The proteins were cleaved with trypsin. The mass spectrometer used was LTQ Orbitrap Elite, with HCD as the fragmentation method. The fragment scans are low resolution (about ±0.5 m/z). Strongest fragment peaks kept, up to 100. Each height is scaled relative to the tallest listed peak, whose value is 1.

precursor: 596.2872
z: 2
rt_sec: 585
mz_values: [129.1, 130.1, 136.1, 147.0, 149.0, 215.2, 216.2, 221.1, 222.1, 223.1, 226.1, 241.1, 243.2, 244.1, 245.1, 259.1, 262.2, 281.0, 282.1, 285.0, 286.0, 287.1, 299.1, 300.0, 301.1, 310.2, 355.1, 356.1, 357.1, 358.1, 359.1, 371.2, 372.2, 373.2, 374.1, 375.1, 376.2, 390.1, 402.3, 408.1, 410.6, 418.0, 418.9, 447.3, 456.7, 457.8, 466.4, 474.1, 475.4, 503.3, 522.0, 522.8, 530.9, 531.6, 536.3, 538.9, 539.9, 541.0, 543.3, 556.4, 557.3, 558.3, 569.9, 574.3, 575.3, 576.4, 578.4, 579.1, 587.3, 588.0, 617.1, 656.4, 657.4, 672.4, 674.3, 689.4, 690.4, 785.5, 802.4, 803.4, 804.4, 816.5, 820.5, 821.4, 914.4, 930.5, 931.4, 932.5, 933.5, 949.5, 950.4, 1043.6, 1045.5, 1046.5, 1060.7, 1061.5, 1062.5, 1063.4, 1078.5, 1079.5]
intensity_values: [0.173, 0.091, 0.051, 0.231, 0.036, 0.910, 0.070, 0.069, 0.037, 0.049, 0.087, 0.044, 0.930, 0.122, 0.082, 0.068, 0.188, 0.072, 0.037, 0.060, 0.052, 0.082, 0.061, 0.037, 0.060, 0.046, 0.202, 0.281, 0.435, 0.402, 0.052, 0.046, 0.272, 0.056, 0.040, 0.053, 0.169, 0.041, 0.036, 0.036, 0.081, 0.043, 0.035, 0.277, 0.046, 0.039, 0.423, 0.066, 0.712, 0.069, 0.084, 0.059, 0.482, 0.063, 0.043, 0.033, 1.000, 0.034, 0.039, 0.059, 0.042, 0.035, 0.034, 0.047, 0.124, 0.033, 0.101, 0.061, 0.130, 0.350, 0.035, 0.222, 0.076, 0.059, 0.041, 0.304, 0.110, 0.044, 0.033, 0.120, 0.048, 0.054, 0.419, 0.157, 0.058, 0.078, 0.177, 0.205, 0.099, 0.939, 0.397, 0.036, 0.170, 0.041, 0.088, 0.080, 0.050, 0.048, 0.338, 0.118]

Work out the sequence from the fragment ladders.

The neutral mass of the precursor (m/z 596.2872, 2+) is 1190.560 Da.

Here is the y series, read from the C-terminus and starting from water plus a proton (19.018):
y1 147.0: +128.0 = K/Q
y2 262.2: +115.2 = D
y3 376.2: +114.0 = N
y4 447.3: +71.1 = A
y5 575.3: +128.0 = K/Q
y6 689.4: +114.1 = N
y7 820.5: +131.1 = M
y8 949.5: +129.0 = E
y9 1078.5: +129.0 = E
Last y ion to MH+: 113.1 = L/I

b ladder, starting at 1.007 for a proton, read from the N-terminus:
b2 243.2: +242.2 = maybe E + L/I, or K/Q + N; order not shown
b3 372.2: +129.0 = E
b4 503.3: +131.1 = M
b 816.5: +313.2 = unidentified residues
b 930.5: +114.0 = N
b 1045.5: +115.0 = D
Last b ion to whole peptide (MH+, less water): 128.1 = K/Q

Assigned peptide IEEMNKANDK, theoretical mass 1190.560 Da. These steps cannot tell L from I or K from Q.

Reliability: almost certain
Matched peaks:
* 147.0 = y(1) +K
* 262.2 = y(2) +D
* 376.2 = y(3) +N
* 447.3 = y(4) +A
* 575.3 = y(5) +K
* 689.4 = y(6) +N
* 820.5 = y(7) +M
* 410.6 = y(7)^2
* 949.5 = y(8) +E
* 475.4 = y(8)^2
* 1078.5 = y(9) +E
* 539.9 = y(9)^2
* 243.2 = b(2) +IE
* 372.2 = b(3) +E
* 503.3 = b(4) +M
* 816.5 = b(7) +NKA
* 930.5 = b(8) +N
* 1045.5 = b(9) +D
* 129.1 = y(1)-18
* 672.4 = y(6)-17
* 802.4 = y(7)-18
* 803.4 = y(7)-17
* 931.4 = y(8)-18
* 932.5 = y(8)-17
* 1061.5 = y(9)-17
* 215.2 = a(2)
* 587.3 = prec-18^2
* 373.2 = b(3)+i
* 576.4 = y(5)+i
* 690.4 = y(6)+i
* 804.4 = y(7)-17+i
* 821.4 = y(7)+i
* 933.5 = y(8)-17+i
* 950.4 = y(8)+i
* 1046.5 = b(9)+i
* 1062.5 = y(9)-17+i
* 1079.5 = y(9)+i